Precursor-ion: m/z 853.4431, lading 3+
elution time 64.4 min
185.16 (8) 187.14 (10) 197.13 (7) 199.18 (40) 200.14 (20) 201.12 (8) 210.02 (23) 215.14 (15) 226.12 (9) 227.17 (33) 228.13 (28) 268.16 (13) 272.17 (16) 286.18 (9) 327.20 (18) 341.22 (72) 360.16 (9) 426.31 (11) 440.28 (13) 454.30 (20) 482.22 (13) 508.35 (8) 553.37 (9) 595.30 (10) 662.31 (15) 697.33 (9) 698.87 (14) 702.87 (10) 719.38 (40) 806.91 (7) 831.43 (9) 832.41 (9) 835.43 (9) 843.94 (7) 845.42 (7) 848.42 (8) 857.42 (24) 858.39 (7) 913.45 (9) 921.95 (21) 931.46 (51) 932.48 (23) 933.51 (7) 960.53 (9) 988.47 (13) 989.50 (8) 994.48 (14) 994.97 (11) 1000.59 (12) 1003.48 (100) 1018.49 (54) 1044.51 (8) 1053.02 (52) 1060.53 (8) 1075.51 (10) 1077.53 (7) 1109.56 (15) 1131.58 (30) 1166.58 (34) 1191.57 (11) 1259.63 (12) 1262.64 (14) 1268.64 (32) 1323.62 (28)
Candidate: LLNLVYETTDKHLSPDGQYVPR (confidence 99%)
Chemical formula: C115H180N30O36
Theoretical neutral mass: 2557.3177 Da
Mass error: -4.0 ppm
Explained intensity: 69%
Backbone bonds with an ion: 14 of 21
From protein: Anterior gradient protein 2 homolog (AGR2, O95994)
Residues: 106-127
Species: Homo sapiens
Observed mass: 2557.307 Da
Residues whose order the peaks leave open: T9-D10, P15-D16, G17-V20, P21-R22
Peak assignments:
- 1003.48: y17++
- 341.22: b3+
- 1018.49: y9+
- 1053.02: y18++
- 931.46: y8+
- 199.18: a2+
- 719.38: y6+
- 1166.58: y20++
- 227.17: b2+
- 1268.64: y11+
- 1131.58: y10+
- 228.13: int. LN
- 857.42: y15++
- 921.95: y16++
- 200.14: int. LN-CO
- 454.30: b4+
- 327.20: int. NLV
- 272.17: y2+
- 1109.56: y19++
- 698.87: y12++
- 994.48: y17-H2O++
- 440.28: int. LNLV
- 994.97: y17-NH3++
- 426.31: a4+
- 553.37: b5+
- 913.45: y8-H2O+
- 1044.51: y18-NH3++
- 848.42: y15-H2O++
- 201.12: int. LS
- 806.91: y14++
- 197.13: int. VP

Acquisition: The sample was taken from Homo sapiens. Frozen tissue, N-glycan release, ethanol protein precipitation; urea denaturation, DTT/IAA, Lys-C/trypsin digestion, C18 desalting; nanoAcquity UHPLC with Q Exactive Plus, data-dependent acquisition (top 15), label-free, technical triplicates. The sample: material: lung tissue; clinical group: lung adenocarcinoma tumor; method: nanoLC-MS/MS, Q Exactive Plus, data-dependent, label-free. Precursors were fragmented using HCD.